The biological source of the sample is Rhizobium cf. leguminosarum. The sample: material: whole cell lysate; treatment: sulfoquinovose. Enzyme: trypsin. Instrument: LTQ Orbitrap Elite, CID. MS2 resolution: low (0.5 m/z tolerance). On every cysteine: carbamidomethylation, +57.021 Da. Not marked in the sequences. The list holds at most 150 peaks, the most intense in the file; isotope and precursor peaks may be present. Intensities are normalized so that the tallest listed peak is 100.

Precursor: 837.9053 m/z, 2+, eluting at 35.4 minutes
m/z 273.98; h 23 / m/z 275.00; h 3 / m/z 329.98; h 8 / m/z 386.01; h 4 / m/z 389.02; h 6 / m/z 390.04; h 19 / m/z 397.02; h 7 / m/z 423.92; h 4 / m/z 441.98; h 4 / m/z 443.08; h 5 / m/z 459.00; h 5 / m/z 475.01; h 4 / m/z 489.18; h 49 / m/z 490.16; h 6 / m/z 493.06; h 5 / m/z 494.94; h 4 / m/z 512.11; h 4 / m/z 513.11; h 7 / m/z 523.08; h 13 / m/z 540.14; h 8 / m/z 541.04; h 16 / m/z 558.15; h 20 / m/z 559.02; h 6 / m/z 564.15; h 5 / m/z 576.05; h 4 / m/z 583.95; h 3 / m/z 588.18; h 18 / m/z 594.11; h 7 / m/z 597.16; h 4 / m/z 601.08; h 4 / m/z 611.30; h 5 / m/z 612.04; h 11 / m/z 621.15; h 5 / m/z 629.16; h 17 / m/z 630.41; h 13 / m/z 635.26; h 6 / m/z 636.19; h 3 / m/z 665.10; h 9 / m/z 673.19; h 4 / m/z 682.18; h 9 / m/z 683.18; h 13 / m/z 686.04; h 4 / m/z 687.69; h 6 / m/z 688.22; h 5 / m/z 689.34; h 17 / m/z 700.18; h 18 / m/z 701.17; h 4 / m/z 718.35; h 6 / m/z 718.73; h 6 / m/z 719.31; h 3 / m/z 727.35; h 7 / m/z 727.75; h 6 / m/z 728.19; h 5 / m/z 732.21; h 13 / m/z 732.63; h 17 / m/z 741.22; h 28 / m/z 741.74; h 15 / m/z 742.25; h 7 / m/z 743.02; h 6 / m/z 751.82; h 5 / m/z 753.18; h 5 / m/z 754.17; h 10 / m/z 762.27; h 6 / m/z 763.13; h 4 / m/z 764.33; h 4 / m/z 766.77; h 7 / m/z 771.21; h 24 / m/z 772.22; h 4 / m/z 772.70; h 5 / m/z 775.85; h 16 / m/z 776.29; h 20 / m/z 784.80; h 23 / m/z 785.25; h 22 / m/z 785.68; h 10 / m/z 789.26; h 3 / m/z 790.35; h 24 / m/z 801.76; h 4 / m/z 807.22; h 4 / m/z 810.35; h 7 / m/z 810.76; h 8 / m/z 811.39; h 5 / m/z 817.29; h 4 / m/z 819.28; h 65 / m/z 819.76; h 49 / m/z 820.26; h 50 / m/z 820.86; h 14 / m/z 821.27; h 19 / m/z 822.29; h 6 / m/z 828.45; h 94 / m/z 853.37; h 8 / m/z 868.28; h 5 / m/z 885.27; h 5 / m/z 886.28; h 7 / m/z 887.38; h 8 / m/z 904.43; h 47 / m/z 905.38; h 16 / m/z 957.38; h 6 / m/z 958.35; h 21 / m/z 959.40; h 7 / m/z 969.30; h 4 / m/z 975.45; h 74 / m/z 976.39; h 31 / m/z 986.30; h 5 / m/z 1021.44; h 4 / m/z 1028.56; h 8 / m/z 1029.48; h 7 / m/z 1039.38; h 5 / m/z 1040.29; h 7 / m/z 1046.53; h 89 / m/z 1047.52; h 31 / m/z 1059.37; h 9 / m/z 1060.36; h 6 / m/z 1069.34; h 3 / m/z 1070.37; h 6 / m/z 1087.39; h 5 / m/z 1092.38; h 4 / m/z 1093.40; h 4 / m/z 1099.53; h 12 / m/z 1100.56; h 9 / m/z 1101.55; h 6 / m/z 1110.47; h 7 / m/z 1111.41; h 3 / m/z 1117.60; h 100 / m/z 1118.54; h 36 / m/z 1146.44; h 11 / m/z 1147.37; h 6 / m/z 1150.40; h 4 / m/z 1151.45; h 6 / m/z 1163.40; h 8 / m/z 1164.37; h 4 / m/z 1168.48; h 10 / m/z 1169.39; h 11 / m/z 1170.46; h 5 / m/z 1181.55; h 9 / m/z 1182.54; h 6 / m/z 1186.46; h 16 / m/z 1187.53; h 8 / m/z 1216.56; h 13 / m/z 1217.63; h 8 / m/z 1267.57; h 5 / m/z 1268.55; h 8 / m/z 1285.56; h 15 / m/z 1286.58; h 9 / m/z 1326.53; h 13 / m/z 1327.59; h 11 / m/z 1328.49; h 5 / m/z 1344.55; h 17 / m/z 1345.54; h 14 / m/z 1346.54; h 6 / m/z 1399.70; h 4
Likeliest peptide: DGN[Deamidated]GNVAAANTTVVNTR
ID confidence: probable, 90%
Also possible: DGNGN[Deamidated]VAAANTTVVNTR (outside chance, 5%)
These differ only in where the modification sits.
PTMs: deamidation on N3
Formula: C66H111N23O28
Error: -0.5 ppm
Intensity explained: 53%
Backbone bonds with an ion: 11 of 16
Order taken from the database: D1-N5, T16-R17
Identified fragments (top candidate): 390.04 is y3+, 441.98 is b5-NH3+, 459.00 is b5+, 489.18 is y4+, 490.16 is y4+ isotope, 540.14 is b6-H2O+, 541.04 is b6-NH3+, 558.15 is b6+, 559.02 is b6+ isotope, 588.18 is y5+, 629.16 is b7+, 682.18 is b8-H2O+, 683.18 is b8-NH3+, 689.34 is y6+, 700.18 is b8+, 701.17 is b8+ isotope, 753.18 is b9-H2O+, 754.17 is b9-NH3+, 771.21 is b9+, 772.22 is b9+ isotope, 790.35 is y7+, 828.45 is precursor-H2O++, 868.28 is b10-NH3+, 885.27 is b10+, 887.38 is y8-NH3+, 904.43 is y8+, 905.38 is y8+ isotope, 958.35 is a11+ or y9-NH3+, 969.30 is b11-NH3+, 975.45 is y9+, 976.39 is y9+ isotope, 986.30 is b11+, 1046.53 is y10+, 1047.52 is y10+ isotope, 1059.37 is a12+, 1069.34 is b12-H2O+, 1070.37 is b12-NH3+, 1087.39 is b12+, 1099.53 is y11-H2O+, 1100.56 is y11-H2O+ isotope, 1117.60 is y11+, 1118.54 is y11+ isotope, 1168.48 is b13-H2O+, 1169.39 is b13-NH3+, 1170.46 is b13-NH3+ isotope, 1186.46 is b13+, 1187.53 is b13+ isotope, 1216.56 is y12+, 1217.63 is y12+ isotope, 1267.57 is b14-H2O+, 1268.55 is b14-NH3+, 1285.56 is b14+, 1286.58 is b14+ isotope, 1399.70 is b15+